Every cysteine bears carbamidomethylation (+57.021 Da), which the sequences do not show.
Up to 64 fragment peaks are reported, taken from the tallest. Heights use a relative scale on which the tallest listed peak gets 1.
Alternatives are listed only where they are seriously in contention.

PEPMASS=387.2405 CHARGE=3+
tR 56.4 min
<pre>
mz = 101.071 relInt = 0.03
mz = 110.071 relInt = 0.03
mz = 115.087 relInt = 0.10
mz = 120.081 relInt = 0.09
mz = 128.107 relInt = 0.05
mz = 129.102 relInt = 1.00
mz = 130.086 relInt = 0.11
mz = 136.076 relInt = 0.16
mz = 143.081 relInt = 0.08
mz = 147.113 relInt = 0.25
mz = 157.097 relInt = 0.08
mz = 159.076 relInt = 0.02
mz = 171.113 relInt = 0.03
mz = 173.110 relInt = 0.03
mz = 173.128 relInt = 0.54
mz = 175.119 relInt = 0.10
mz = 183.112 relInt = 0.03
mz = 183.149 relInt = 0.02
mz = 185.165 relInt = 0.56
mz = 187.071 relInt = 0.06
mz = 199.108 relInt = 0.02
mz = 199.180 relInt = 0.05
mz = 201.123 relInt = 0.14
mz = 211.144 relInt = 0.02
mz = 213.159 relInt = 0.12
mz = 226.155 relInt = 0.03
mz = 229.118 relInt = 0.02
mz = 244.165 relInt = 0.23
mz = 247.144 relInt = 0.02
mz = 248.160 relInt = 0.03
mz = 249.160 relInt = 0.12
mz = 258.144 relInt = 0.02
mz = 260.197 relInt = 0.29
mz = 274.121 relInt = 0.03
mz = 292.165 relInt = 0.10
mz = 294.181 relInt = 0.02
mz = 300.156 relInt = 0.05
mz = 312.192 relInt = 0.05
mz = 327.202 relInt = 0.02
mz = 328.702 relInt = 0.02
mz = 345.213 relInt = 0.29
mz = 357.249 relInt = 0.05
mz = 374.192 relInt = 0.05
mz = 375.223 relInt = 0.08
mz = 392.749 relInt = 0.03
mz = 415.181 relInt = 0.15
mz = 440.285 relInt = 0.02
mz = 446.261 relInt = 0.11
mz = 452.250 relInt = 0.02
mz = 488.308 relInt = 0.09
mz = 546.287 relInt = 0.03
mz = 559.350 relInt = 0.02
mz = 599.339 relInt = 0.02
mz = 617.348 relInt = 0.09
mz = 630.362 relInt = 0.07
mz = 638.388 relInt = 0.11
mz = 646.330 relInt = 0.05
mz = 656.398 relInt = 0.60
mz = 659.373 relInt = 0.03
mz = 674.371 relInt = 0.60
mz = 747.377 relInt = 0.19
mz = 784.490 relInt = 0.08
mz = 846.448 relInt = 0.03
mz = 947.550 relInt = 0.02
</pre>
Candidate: VLYKPITPTK
Est. probability: 50%
Other possibilities: VLYKPLTPTK 50%
The I/L forms fit the peaks equally well.
Interpreted peaks (first sequence):
147.113,y1
248.160,y2
345.213,y3
173.110,y3(2+)
446.261,y4
559.350,y5
656.398,y6
328.702,y6(2+)
784.490,y7
392.749,y7(2+)
947.550,y8
213.159,b2
129.102,y1-18
130.086,y1-17
327.202,y3-18
638.388,y6-18
185.165,a2
294.181,internal PIT-18
300.156,internal TPT
312.192,internal PIT
440.285,internal KPIT
136.076,immonium Y

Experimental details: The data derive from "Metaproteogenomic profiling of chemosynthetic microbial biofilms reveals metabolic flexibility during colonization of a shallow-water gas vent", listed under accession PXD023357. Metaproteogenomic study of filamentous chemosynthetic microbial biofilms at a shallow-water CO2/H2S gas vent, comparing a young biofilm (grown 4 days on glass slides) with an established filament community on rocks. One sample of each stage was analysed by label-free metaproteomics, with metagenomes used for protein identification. Recorded for this sample: organism: microbial mat metagenome (Epsilon- and Gammaproteobacteria); material: filamentous microbial biofilm; setting: shallow-water marine gas vent, about 3 m depth; extract: total protein, Laemmli buffer and urea, in-gel trypsin digest; method: label-free nanoLC-MS/MS, C18, Q Exactive HF, data-dependent acquisition. Proteins were proteolysed with trypsin.